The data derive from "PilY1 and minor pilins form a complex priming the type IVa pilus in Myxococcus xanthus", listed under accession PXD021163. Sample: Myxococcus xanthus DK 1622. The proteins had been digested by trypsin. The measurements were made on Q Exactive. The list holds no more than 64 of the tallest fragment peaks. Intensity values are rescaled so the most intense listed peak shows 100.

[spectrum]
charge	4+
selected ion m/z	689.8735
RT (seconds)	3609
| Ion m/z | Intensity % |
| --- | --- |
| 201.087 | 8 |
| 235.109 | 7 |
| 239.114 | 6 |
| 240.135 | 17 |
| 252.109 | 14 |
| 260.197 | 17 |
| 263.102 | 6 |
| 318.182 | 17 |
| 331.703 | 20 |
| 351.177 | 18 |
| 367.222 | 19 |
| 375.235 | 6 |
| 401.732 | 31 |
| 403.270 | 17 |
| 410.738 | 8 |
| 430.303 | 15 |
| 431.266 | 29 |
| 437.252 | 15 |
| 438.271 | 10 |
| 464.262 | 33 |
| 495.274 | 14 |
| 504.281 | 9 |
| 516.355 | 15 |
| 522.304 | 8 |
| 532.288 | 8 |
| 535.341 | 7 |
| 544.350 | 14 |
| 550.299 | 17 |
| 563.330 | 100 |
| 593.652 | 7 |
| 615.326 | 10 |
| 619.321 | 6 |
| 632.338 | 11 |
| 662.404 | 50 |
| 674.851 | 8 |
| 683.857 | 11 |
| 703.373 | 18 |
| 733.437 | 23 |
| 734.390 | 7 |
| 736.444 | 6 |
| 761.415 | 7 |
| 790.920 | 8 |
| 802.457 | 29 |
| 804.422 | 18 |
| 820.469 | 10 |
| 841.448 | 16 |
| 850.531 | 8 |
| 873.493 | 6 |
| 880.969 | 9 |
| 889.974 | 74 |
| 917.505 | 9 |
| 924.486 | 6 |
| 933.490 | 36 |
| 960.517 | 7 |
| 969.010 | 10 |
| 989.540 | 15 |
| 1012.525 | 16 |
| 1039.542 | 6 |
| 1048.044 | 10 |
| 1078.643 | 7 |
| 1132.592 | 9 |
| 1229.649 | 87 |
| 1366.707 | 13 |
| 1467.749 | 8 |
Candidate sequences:
- HNVLVVASASPTLTHPSQLTAQELSR (near certain)
Modifications: none
Matched intensity: 74%
Bond coverage: 21 of 25
Protein: Uncharacterized protein (MXAN_5685, Q1D0K0)
Species: Myxococcus xanthus
Precursor neutral mass: 2755.465 Da
Peak assignments:
mz,ion
375.24,y(3)
504.28,y(4)
632.34,y(5)
703.37,y(6)
804.42,y(7)
917.51,y(8)
1132.59,y(10)
1229.65,y(11)
615.33,y(11)++
1366.71,y(12)
683.86,y(12)++
1467.75,y(13)
790.92,y(14)++
841.45,y(15)++
889.97,y(16)++
593.65,y(16)+++
933.49,y(17)++
969.01,y(18)++
1012.53,y(19)++
1048.04,y(20)++
252.11,b(2)
351.18,b(3)
464.26,b(4)
563.33,b(5)
662.40,b(6)
331.70,b(6)++
733.44,b(7)
367.22,b(7)++
820.47,b(8)
410.74,b(8)++
674.85,y(12)-H2O++
880.97,y(16)-H2O++
924.49,y(17)-H2O++
802.46,b(8)-H2O
401.73,b(8)-H2O++
873.49,b(9)-H2O
437.25,b(9)-H2O++
239.11,int TH
550.30,int PTLTH